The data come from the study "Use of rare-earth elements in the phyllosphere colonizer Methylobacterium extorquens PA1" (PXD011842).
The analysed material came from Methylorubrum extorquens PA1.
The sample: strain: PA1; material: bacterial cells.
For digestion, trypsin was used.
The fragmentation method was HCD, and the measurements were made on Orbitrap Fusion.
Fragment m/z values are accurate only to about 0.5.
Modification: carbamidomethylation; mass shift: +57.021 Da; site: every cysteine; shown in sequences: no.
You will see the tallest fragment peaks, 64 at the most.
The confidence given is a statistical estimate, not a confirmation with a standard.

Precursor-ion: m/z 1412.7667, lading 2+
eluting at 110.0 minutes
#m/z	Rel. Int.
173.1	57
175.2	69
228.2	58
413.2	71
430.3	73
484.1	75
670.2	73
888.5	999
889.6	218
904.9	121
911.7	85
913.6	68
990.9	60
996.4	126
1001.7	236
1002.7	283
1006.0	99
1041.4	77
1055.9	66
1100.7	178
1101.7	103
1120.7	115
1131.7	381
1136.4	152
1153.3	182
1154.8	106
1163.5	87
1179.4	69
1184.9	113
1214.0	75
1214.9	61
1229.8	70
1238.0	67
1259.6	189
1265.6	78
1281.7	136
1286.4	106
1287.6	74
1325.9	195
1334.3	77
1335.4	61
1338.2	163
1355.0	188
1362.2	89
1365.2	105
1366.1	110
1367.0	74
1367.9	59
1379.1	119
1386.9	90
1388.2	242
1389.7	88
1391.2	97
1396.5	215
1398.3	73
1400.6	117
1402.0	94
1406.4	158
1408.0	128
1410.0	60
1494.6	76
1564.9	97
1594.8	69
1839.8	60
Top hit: TAEAGIQELQAAVDTLIVIPNQNLFR
Assignment confidence: 0.90
Other contenders: none found
PTMs: none
Calculated monoisotopic mass: 2823.5131 Da
Error: +2.0 ppm
Source protein: Cell division protein FtsZ (ftsZ, A0AAX3WBU7)
Residues: 149-174
Measured neutral mass: 2823.519 Da
Residues the ladder does not order: E3-G5, I6-L9, A11-L16, P20-F25
Peak annotations: y1 175.2, y7 888.5, y8 1001.7, y9 1100.7, y10 1214.0, y25²⁺ 1362.2, b2 173.1, b5 430.3, b9 913.6, b10 1041.4, y12-H2O 1410.0, b5-NH3 413.2, b13-NH3 1265.6, b16-NH3 1594.8, y7 isotope 889.6, y9 isotope 1101.7, y10 isotope 1214.9